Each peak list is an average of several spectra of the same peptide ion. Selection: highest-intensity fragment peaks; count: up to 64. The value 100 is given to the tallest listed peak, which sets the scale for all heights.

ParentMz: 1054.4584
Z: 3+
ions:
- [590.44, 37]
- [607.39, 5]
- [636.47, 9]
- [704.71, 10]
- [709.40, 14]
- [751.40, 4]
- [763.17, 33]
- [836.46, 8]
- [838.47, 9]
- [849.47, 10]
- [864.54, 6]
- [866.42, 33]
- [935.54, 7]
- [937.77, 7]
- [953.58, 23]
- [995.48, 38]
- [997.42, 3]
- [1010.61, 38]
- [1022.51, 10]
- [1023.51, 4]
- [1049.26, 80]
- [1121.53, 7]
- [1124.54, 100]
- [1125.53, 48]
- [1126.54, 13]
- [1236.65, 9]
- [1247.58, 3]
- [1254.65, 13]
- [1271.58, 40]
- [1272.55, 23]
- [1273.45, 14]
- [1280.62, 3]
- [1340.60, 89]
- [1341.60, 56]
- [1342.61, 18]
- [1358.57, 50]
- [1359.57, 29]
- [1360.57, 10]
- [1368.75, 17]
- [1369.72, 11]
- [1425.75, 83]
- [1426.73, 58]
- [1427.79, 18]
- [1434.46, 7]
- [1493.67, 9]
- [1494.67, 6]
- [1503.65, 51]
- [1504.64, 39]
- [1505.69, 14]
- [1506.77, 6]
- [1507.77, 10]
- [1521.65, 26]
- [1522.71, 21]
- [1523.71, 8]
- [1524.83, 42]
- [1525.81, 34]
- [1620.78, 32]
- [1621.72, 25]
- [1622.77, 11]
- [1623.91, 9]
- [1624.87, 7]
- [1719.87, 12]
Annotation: 590.44 = y_5; 953.58 = y_8 +PEH; 1010.61 = y_9 +G; 1368.75 = y_12 +DEN; 1425.75 = y_13 +G; 1524.83 = y_14 +V; 763.17 = y_14^2+; 937.77 = y_17^2+ +SYV; 849.47 = y_22^3+; 709.40 = y_6-H2O; 838.47 = y_7-H2O; 935.54 = y_8-H2O; 1236.65 = y_11-NH3; 1507.77 = y_14-NH3; 866.42 = b_7-NH3; 995.48 = b_8-NH3; 1271.58 = b_10-NH3; 1358.57 = b_11-NH3; 1521.65 = b_12-NH3; 1124.54 = y_10 or b_9-NH3; 1272.55 = b_10-NH3 isotope; 1359.57 = b_11-NH3 isotope; 1369.72 = y_12 isotope; 1426.73 = y_13 isotope; 1522.71 = b_12-NH3 isotope; 1525.81 = y_14 isotope
Best match: QEETEHEEEFSYVVGDENGPEHWGSIK
Conf.: 90%
Not ruled out: none in contention
Chemical formula: C137H193N35O52 | Explained intensity: 55% | Bonds covered: 8 of 26 | Stretches of unproven order: Q1-E5, H6-F10, S11-V13, D16-N18, P20-H22, W23-K27

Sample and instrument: Species sampled: Zea mays. Fragment ions were generated by HCD. MS2 resolution: low (0.5 m/z tolerance).